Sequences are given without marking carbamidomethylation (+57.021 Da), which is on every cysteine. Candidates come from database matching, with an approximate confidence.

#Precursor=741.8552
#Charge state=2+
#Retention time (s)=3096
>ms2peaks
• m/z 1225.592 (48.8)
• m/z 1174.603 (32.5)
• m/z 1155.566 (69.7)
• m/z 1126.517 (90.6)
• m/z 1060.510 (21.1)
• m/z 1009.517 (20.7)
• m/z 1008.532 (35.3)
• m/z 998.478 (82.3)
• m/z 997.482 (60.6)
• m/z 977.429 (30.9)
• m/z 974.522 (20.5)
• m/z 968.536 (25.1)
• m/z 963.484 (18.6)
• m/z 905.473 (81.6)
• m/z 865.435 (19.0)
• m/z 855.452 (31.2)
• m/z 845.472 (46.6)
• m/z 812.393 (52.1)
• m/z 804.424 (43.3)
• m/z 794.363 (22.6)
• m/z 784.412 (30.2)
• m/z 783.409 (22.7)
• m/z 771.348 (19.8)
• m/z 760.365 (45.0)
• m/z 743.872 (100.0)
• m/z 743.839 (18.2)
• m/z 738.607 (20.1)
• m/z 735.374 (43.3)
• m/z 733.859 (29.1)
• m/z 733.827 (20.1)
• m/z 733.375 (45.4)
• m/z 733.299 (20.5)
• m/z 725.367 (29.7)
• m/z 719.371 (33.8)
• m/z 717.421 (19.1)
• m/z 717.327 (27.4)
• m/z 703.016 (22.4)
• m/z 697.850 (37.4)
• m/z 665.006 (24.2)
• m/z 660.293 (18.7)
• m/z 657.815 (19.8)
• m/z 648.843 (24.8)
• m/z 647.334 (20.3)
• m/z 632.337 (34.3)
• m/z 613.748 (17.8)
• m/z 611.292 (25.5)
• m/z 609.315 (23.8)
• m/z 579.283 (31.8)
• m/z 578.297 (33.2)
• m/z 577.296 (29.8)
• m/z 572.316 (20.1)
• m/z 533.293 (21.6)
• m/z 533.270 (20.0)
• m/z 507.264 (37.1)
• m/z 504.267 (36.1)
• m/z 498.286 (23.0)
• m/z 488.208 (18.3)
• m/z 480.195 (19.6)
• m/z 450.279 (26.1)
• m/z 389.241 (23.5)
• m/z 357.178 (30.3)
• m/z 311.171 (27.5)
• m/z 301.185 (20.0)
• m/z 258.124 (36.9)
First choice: unassigned
Observed mass: 1481.696 Da

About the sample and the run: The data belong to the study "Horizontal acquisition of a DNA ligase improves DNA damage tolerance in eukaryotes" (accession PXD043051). This sample is of Adineta vaga origin. Sample conditions: material: whole animal soluble protein extract. Enzyme: trypsin. Mass spectrometer used: timsTOF Pro.